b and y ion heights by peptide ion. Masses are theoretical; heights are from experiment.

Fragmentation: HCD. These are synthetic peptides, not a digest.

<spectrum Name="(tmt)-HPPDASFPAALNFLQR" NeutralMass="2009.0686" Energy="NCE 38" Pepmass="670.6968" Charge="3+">
<masses>367.23 1029.58 338.68 374.20 677.37 861.49 417.72 932.53 790.46 175.12 339.19 676.36 834.43 563.33 515.30 416.26 491.25 981.50 303.18 464.28 747.40 575.30 539.78 232.64 1176.65 588.83 610.82</masses>
<heights>1.00 0.48 0.44 0.28 0.26 0.26 0.25 0.23 0.17 0.15 0.12 0.11 0.11 0.10 0.09 0.07 0.07 0.07 0.06 0.06 0.05 0.04 0.03 0.02 0.02 0.01 0.01</heights>
<ann>"b1+" "y9+" "b4++" "b5++" "y5+" "y7+" "b6++" "y8+" "y6+" "y1+" "y5++" "b4+" "b6+" "y4+" "y9++" "y3+" "b7++" "b7+" "y2+" "b2+" "b5+" "b9++" "b8++" "b2++" "y10+" "y10++" "b10++"</ann>
</spectrum>

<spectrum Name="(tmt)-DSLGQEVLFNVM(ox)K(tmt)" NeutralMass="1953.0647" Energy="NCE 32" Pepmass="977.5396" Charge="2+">
<masses>859.44 958.50 1071.59 345.20 376.28 545.31 730.39 432.23 1218.66 1332.70 883.49 602.33 523.31 736.42 1431.77 996.57 1409.77 1095.64 622.38 1224.69 1609.88 1352.74 1578.80 1522.85</masses>
<heights>1.00 0.96 0.78 0.66 0.63 0.56 0.49 0.47 0.42 0.35 0.34 0.31 0.30 0.30 0.30 0.29 0.17 0.16 0.14 0.11 0.09 0.05 0.05 0.04</heights>
<ann>"b6+" "b7+" "b8+" "b1+" "y1+" "b3+" "b5+" "b2+" "b9+" "b10+" "y5+" "b4+" "y2+" "y4+" "b11+" "y6+" "y10+" "y7+" "y3+" "y8+" "y12+" "y9+" "b12+" "y11+"</ann>
</spectrum>

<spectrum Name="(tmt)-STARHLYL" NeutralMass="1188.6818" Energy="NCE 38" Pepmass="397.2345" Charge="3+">
<masses>323.20 391.73 645.39 448.27 132.10 489.29 418.25 295.17 317.20 782.45 529.80</masses>
<heights>1.00 0.89 0.35 0.28 0.17 0.13 0.09 0.08 0.05 0.04 0.02</heights>
<ann>"b4++" "b5++" "b4+" "b6++" "y1+" "b3+" "b2+" "y2+" "b1+" "b5+" "b7++"</ann>
</spectrum>

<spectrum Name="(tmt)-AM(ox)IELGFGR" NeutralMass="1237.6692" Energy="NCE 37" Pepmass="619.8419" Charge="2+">
<masses>549.31 175.12 301.21 791.44 690.37 678.36 436.23 860.47 448.24 561.33 232.14 803.45 379.21 1064.56 1007.54 938.48</masses>
<heights>1.00 0.75 0.69 0.40 0.34 0.30 0.24 0.24 0.17 0.14 0.13 0.10 0.08 0.06 0.05 0.04</heights>
<ann>"y5+" "y1+" "b1+" "y7+" "b4+" "y6+" "y4+" "b6+" "b2+" "b3+" "y2+" "b5+" "y3+" "b8+" "b7+" "y8+"</ann>
</spectrum>

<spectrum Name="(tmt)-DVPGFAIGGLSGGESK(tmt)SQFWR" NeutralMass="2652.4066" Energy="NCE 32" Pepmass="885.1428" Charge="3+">
<masses>444.27 345.20 1105.58 816.45 175.12 584.33 862.95 745.41 749.39 1155.12 919.49 1043.57 598.34 705.87 929.53 955.01 834.44 361.20 723.36 805.93 966.04 1240.15 541.32 677.36 986.55 508.27 1057.06 1147.12 1028.54 1497.76 540.81 636.33 1009.55 1167.65</masses>
<heights>1.00 0.72 0.55 0.35 0.29 0.28 0.22 0.14 0.13 0.12 0.10 0.10 0.09 0.09 0.09 0.09 0.08 0.06 0.06 0.06 0.06 0.06 0.05 0.05 0.05 0.04 0.04 0.04 0.03 0.03 0.02 0.02 0.02 0.02</heights>
<ann>"b2+" "b1+" "y19++" "b6+" "y1+" "y7++" "y14++" "b5+" "y11++" "y20++" "y15++" "b9+" "b4+" "y10++" "b7+" "y16++" "y13++" "y2+" "y5+" "y12++" "b16++" "b20++" "b3+" "y9++" "b8+" "y3+" "y18++" "b19++" "y17++" "y11+" "y6++" "y4+" "b17++" "y7+"</ann>
</spectrum>

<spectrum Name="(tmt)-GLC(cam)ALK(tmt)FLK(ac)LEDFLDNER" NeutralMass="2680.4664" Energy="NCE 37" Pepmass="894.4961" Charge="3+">
<masses>418.20 793.38 766.48 945.05 624.88 551.35 175.12 681.42 1150.54 823.02 908.41 887.54 744.43 631.34 1132.64 560.31 1037.45 1320.64 287.19 400.28 1018.59 533.23 1254.18 1580.80 1433.73 304.16 1061.59 1141.61 646.32 1101.69 969.53</masses>
<heights>1.00 0.84 0.78 0.67 0.57 0.56 0.47 0.46 0.33 0.29 0.25 0.23 0.21 0.20 0.20 0.18 0.18 0.18 0.17 0.17 0.12 0.11 0.10 0.09 0.08 0.07 0.07 0.07 0.05 0.05 0.04</heights>
<ann>"y3+" "y6+" "b9++" "b12++" "b7++" "b6++" "y1+" "b8++" "y9+" "b10++" "y7+" "b11++" "b5+" "b4+" "b15++" "b3+" "y8+" "y10+" "b1+" "b2+" "b13++" "y4+" "b17++" "y12+" "y11+" "y2+" "y15++" "y16++" "y5+" "b6+" "y13++"</ann>
</spectrum>

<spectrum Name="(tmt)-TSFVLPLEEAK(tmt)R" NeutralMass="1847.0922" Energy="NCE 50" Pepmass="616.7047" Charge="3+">
<masses>565.32 418.25 664.39 175.12 331.22 1071.64 777.47 603.41 536.32 732.46 302.21 861.50 974.58 1184.72 366.73 532.38 1283.79</masses>
<heights>1.00 0.78 0.50 0.44 0.27 0.16 0.15 0.08 0.06 0.06 0.04 0.04 0.04 0.04 0.03 0.02 0.01</heights>
<ann>"b3+" "b2+" "b4+" "y1+" "b1+" "y7+" "b5+" "y3+" "y7++" "y4+" "y3++" "y5+" "y6+" "y8+" "y4++" "y2+" "y9+"</ann>
</spectrum>

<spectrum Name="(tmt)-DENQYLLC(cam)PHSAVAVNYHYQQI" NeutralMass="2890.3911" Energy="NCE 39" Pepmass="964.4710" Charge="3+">
<masses>879.40 716.34 992.49 1105.57 914.45 688.34 829.40 851.40 1265.60 588.28 345.20 474.24 793.88 878.93 750.36 1021.00 963.98 260.16 1088.54 132.10 765.38 1102.54</masses>
<heights>1.00 0.96 0.69 0.37 0.27 0.26 0.25 0.25 0.25 0.24 0.23 0.23 0.23 0.23 0.20 0.12 0.11 0.05 0.05 0.04 0.04 0.03</heights>
<ann>"b5+" "b4+" "b6+" "b7+" "b14++" "y5+" "b12++" "y6+" "b8+" "b3+" "b1+" "b2+" "b11++" "b13++" "b10++" "b16++" "b15++" "y2+" "y18++" "y1+" "y13++" "b17++"</ann>
</spectrum>

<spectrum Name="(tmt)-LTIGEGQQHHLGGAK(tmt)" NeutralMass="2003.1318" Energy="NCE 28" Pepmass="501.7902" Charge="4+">
<masses>631.35 444.30 561.36 614.41 724.38 421.24 557.39 376.28 665.86 743.45 483.26 474.78 504.33 538.81 695.87 406.25 500.94 674.44 464.25 800.47 481.94 519.95 597.33 811.50 337.72 343.25 447.31 602.84 444.24 543.63 928.53 1193.65</masses>
<heights>1.00 0.93 0.82 0.67 0.61 0.56 0.54 0.48 0.46 0.36 0.34 0.33 0.28 0.28 0.26 0.21 0.18 0.16 0.14 0.14 0.12 0.12 0.11 0.11 0.09 0.09 0.09 0.09 0.08 0.07 0.06 0.04</heights>
<ann>"y10++" "b2+" "y4+" "b4+" "y12++" "y10+++" "b3+" "y1+" "b10++" "b5+" "y12+++" "y7++" "y3+" "y8++" "y11++" "y6++" "b12+++" "y5+" "y11+++" "b6+" "b11+++" "b13+++" "b9++" "y6+" "y5++" "b1+" "y2+" "y9++" "b10+++" "b14+++" "b7+" "b9+"</ann>
</spectrum>

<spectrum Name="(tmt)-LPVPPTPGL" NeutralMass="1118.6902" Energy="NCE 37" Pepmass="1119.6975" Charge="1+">
<masses>581.33 343.25 539.38 286.18 440.31 387.22 484.28 636.43 834.53</masses>
<heights>1.00 0.86 0.54 0.46 0.46 0.07 0.06 0.02 0.01</heights>
<ann>"y6+" "b1+" "b3+" "y3+" "b2+" "y4+" "y5+" "b4+" "b6+"</ann>
</spectrum>